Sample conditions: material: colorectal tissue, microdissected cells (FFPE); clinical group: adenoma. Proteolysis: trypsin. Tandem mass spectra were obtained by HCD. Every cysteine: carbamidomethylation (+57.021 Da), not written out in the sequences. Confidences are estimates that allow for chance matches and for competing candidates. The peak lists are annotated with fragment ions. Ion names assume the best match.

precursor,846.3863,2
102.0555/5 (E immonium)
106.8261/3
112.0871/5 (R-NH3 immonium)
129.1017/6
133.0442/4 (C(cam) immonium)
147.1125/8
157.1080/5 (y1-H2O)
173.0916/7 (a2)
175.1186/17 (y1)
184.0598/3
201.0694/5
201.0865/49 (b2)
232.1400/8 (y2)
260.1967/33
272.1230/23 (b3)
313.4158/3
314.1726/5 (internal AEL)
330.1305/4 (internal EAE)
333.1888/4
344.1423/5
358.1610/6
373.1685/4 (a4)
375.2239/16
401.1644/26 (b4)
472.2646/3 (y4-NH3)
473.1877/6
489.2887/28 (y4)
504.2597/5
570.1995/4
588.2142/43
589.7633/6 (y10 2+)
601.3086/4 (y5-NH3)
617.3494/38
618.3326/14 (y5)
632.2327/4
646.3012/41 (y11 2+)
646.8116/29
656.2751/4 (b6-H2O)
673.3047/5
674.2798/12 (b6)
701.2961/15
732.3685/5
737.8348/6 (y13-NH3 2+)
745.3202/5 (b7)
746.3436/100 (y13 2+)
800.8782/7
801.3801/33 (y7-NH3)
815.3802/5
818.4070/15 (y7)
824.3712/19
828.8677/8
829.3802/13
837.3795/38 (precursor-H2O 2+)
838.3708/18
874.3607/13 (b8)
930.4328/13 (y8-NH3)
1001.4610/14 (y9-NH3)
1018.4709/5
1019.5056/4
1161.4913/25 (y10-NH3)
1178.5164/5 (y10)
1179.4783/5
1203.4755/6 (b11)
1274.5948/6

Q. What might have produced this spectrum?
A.
1. AEAELCAEAEETRGR (99%)

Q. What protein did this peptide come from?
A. Myosin-14 (MYH14, Q7Z406), residues 915 to 929.

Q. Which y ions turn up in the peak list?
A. y1, y2, y4, y5, y7, y10, y11 and y13.

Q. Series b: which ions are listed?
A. b2, b3, b4, b6, b7, b8 and b11.

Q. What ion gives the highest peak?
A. m/z 746.3436, ion y13 2+, the last 13 residues (AELCAEAEETRGR), charge 2+.